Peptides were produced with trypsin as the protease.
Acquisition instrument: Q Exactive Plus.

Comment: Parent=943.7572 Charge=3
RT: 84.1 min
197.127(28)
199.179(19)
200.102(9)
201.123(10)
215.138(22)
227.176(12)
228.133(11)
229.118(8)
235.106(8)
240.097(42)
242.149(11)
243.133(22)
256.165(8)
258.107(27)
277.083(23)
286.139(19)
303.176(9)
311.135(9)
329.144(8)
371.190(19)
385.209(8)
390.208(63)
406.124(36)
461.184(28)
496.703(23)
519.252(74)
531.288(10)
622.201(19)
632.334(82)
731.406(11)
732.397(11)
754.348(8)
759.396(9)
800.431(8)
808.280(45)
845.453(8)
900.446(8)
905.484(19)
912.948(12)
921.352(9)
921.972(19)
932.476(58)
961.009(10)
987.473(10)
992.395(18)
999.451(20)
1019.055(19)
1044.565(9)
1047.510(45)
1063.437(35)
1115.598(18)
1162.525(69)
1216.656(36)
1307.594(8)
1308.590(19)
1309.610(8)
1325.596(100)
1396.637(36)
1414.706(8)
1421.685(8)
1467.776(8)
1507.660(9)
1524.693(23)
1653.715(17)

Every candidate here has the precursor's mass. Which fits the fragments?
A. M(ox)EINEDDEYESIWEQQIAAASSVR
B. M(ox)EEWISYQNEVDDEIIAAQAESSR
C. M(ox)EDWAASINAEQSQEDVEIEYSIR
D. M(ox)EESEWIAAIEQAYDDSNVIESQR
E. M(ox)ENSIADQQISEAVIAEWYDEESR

Candidate D.

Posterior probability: 0.99
Annotated peaks:
303.18 y2
390.21 y3
519.25 y4
632.33 y5
731.41 y6
845.45 y7
932.48 y8
1047.51 y9
1162.53 y10
1325.60 y11
1396.64 y12
1524.69 y13
1653.72 y14
277.08 b2
406.12 b3
622.20 b5
808.28 b6
921.35 b7
992.40 b8
1063.44 b9
1307.59 y11-H2O
1308.59 y11-NH3
1507.66 y13-NH3
754.35 y13-NH3^2
200.10 QA internal
215.14 IE-CO internal
235.11 AY internal
240.10 EQ-H2O internal
243.13 IE internal
256.17 IAA internal
258.11 EQ internal
311.14 EQA-H2O internal
329.14 EQA internal
371.19 IEQ internal
385.21 AAIE internal